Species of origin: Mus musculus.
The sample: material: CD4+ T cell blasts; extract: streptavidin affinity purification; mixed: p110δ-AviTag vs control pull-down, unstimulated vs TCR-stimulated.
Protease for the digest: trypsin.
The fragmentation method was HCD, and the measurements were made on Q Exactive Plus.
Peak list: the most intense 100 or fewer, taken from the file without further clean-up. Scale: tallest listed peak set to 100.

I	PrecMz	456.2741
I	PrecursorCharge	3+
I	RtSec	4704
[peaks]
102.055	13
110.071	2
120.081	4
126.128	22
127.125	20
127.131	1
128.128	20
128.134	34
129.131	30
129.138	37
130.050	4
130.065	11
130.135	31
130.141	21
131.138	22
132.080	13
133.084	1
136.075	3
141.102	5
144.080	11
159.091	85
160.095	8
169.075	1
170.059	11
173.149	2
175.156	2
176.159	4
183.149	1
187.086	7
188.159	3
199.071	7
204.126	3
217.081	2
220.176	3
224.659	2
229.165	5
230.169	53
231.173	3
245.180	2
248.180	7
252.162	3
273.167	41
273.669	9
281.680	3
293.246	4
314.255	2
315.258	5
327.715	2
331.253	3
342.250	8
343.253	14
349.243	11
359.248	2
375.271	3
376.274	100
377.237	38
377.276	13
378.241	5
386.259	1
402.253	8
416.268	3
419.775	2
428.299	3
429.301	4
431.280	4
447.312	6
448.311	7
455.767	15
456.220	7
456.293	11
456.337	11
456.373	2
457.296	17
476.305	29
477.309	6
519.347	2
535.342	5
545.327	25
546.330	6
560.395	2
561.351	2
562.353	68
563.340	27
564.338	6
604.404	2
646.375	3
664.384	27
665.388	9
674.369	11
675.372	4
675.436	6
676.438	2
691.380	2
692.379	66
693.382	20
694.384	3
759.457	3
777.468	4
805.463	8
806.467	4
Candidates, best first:
- [TMT6plex]-FVSELWK[TMT6plex] (prob. 95%)
PTMs: a TMT 6/10/11-plex tag on the N-terminus and a TMT 6/10/11-plex tag on K7 | Formula: C61[13C]8H105N11[15N]2O15 | Monoisotopic mass: 1365.8062 Da | Backbone bonds with an ion: 6 of 6 | Protein's organism: Mus musculus | Precursor neutral mass: 1365.800 Da
Explained peaks:
mz,ion
376.274,y(1)
562.353,y(2)
281.680,y(2)++
675.436,y(3)
377.237,b(1)
476.305,b(2)
563.340,b(3)
692.379,b(4)
805.463,b(5)
359.248,y(1)-NH3
273.167,y(2)-NH3++
545.327,b(3)-H2O
674.369,b(4)-H2O
349.243,a(1)
448.311,a(2)
535.342,a(3)
664.384,a(4)
777.468,a(5)
199.071,int. SE-H2O
217.081,int. SE
102.055,imm(E)
120.081,imm(F)
159.091,imm(W)
230.169,cleaved tag
126.128,tag reporter
127.125,tag reporter
127.131,tag reporter
128.128,tag reporter
128.134,tag reporter
129.131,tag reporter
129.138,tag reporter
130.135,tag reporter
130.141,tag reporter
131.138,tag reporter
160.095,imm(W) isotope
231.173,cleaved tag isotope
273.669,y(2)-NH3++ isotope
377.276,y(1) isotope
378.241,b(1) isotope
477.309,b(2) isotope
546.330,b(3)-H2O isotope
665.388,a(4) isotope
675.372,b(4)-H2O isotope
676.438,y(3) isotope
693.382,b(4) isotope
694.384,b(4) 2nd isotope
806.467,b(5) isotope